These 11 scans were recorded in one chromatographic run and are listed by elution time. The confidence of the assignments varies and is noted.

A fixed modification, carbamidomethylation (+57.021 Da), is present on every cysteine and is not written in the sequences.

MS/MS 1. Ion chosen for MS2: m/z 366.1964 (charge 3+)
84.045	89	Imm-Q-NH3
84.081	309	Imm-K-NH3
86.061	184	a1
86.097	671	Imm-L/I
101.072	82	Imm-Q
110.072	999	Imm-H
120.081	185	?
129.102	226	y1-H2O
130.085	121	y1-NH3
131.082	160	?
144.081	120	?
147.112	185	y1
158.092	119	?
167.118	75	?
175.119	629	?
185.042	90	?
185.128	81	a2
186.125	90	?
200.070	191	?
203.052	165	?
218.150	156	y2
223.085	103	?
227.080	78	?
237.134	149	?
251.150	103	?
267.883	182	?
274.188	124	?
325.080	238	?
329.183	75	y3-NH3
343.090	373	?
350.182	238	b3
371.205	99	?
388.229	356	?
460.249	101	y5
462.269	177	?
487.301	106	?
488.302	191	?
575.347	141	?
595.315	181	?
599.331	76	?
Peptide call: (+42.01)-AVHLSSGGQAK
Probability: 0.35
Lower-ranked matches: another sequence or form [0.65]
Neutral mass: 1095.567 Da

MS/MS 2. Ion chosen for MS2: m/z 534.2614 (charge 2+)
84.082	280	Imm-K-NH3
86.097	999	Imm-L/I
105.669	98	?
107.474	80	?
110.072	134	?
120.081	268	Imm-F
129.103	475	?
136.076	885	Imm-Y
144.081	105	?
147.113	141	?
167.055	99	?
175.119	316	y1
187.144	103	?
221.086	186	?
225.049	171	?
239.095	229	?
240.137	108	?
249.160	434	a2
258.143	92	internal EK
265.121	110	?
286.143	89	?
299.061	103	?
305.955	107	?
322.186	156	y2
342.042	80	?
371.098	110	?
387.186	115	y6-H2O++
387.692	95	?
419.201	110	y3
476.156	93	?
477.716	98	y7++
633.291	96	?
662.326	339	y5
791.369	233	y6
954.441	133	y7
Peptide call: IYEKDD(-18.01)FR
Probability: 0.80
Lower-ranked matches: IYEKD(-18.01)DFR [0.10]
The doubt is over which residue is modified.
Neutral mass: 1066.508 Da

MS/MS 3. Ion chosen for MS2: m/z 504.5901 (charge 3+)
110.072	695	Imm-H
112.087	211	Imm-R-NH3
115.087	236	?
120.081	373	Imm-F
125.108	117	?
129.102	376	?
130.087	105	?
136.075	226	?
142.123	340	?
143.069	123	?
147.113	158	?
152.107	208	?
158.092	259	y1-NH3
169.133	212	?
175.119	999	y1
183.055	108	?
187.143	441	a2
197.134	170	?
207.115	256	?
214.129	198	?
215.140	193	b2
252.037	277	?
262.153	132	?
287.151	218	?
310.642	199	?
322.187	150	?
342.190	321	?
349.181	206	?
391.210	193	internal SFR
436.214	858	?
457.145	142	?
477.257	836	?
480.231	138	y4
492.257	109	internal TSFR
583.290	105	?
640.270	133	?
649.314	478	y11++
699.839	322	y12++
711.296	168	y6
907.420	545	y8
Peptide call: LTSFRPVACAN(-17.03)HR
Probability: 0.70
Lower-ranked matches: another sequence or form [0.30]
Neutral mass: 1510.748 Da

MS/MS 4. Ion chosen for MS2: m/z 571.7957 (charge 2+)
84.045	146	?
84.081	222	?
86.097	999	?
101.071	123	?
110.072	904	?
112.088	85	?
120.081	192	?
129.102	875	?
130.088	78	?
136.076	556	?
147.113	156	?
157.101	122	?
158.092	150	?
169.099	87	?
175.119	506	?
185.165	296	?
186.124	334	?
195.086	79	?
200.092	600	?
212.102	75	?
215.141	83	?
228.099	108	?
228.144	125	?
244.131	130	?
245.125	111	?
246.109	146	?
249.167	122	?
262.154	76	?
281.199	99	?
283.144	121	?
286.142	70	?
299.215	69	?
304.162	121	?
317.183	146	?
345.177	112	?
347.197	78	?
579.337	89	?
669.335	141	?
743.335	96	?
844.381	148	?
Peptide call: no reliable match
Neutral mass: 1141.577 Da

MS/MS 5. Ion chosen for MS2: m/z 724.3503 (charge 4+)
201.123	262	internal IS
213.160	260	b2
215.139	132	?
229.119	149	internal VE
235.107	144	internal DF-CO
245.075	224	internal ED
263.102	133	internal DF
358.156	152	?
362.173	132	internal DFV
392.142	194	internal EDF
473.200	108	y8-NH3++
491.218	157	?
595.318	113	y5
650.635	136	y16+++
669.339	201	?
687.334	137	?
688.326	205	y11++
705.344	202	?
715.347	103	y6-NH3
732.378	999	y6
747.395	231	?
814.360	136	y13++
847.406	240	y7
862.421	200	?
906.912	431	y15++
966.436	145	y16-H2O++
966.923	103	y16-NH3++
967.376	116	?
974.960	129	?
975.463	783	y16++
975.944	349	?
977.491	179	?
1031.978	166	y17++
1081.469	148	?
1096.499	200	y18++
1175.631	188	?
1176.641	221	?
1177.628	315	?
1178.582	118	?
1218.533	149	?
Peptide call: VLEDFVEIHGKHN(+0.98)ERQDDHGYISR
Probability: 0.70
Lower-ranked matches: VLEDFVEIHGKHNERQ(+0.98)DDHGYISR [0.20]
The doubt is over which residue is modified.
Neutral mass: 2893.372 Da

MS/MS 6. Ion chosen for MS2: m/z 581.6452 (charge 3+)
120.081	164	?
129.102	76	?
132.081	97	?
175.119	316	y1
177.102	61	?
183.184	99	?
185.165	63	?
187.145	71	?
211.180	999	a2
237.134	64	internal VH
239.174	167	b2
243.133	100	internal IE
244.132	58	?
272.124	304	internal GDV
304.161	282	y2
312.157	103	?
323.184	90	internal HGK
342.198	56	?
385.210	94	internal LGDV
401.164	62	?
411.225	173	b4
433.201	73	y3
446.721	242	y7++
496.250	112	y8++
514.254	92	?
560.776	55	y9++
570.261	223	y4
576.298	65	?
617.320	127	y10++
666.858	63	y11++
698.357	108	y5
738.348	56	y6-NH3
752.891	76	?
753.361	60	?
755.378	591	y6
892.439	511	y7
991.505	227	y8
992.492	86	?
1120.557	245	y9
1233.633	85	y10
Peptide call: (+26.02)-VLGDVIEVHGKHEER
Probability: 0.85
Lower-ranked matches: another sequence or form [0.15]
Explained intensity: 80%
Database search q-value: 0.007
Neutral mass: 1741.914 Da
Order not shown by the fragments: V1-L2, G3-D4

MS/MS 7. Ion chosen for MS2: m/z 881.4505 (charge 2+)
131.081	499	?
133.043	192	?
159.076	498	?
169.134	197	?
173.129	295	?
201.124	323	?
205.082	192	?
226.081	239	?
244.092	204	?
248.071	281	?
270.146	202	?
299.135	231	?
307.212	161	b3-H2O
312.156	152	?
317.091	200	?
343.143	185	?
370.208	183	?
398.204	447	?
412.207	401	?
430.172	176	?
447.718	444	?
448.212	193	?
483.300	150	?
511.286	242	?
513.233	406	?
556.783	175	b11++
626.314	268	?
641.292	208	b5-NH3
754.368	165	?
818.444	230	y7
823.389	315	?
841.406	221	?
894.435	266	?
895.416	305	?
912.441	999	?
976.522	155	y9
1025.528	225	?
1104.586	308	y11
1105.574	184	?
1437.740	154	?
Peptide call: KPVDW(+31.99)GAASPAIQSFR
Probability: 0.40
Lower-ranked matches: another sequence or form [0.60]
Neutral mass: 1760.886 Da

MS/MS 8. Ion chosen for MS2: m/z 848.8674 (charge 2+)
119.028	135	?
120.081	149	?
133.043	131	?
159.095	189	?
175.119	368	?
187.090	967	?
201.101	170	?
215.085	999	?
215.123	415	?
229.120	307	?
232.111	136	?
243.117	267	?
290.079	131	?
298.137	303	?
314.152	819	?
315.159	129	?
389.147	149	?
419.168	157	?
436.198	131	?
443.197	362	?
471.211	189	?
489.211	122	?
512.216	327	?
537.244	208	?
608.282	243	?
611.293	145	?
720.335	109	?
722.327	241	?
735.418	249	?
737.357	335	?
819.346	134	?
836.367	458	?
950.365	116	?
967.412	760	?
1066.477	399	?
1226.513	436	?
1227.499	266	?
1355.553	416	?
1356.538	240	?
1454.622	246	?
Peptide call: unidentified
Neutral mass: 1695.720 Da

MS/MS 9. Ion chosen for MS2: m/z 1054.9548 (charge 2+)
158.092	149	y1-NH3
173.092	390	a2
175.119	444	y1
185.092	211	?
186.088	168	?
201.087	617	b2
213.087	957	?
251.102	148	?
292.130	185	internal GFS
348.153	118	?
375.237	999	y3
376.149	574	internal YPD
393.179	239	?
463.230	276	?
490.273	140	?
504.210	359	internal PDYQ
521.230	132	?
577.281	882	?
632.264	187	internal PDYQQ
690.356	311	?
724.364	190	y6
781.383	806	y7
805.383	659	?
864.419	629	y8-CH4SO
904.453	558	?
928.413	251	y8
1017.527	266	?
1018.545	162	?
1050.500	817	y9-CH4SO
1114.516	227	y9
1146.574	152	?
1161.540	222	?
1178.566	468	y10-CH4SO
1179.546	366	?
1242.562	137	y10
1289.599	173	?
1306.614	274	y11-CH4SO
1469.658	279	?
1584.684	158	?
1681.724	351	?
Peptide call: GE(+14.02)YPDYQQWM(+15.99)GFSDSIR
Probability: 0.85
Lower-ranked matches: another sequence or form [0.15]
Explained intensity: 53%
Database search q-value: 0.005
Neutral mass: 2107.895 Da
Order not shown by the fragments: G1-E2, Y3-Q7, F12-D14, S15-I16

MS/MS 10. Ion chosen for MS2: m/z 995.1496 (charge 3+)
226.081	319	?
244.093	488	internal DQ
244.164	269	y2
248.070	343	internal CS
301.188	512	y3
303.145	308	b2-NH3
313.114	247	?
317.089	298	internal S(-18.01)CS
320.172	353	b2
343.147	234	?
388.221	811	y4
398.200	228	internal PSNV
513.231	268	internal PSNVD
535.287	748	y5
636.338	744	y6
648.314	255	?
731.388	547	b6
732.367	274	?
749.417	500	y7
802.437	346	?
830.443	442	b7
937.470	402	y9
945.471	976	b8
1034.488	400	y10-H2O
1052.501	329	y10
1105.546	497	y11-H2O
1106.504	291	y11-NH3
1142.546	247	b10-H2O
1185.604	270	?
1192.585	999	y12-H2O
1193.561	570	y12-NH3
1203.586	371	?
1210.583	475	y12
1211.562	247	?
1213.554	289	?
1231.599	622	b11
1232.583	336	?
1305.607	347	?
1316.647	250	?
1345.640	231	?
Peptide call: YRLPSNVDQSALS(-18.01)CSLSADGMLTFSGPK
Probability: 0.30
Lower-ranked matches: YRLPSNVDQSALSCS(-18.01)LSADGMLTFSGPK [0.30]; YRLPSNVDQSALSCSLSAD(-18.01)GMLTFSGPK [0.25]; another sequence or form [0.15]
The doubt is over which residue is modified.
Neutral mass: 2982.427 Da

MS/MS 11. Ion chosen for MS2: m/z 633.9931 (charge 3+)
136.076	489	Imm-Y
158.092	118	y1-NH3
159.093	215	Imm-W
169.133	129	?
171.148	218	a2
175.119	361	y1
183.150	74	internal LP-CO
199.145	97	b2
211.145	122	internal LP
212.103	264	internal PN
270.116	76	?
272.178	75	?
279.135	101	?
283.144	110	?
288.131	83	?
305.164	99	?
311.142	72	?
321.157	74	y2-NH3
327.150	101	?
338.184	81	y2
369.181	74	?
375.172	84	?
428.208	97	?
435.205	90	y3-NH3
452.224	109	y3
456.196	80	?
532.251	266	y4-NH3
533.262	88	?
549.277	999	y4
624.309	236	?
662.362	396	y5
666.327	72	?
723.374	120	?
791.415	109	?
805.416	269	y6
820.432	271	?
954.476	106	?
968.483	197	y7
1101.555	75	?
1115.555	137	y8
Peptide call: VVEGTWIFYE(+14.02)LPNYR
Probability: 0.90
Lower-ranked matches: none
Explained intensity: 67%
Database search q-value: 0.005
Neutral mass: 1898.957 Da
Order not shown by the fragments: E3-I7

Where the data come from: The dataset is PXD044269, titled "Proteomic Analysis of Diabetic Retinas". This sample is of Mus musculus origin. Sample conditions: strain: C57BL/6J; material: retina; extract: global proteome (no glycan enrichment). The proteins had been digested by trypsin. The measurements used LTQ Orbitrap Velos as the mass spectrometer and HCD for fragmentation.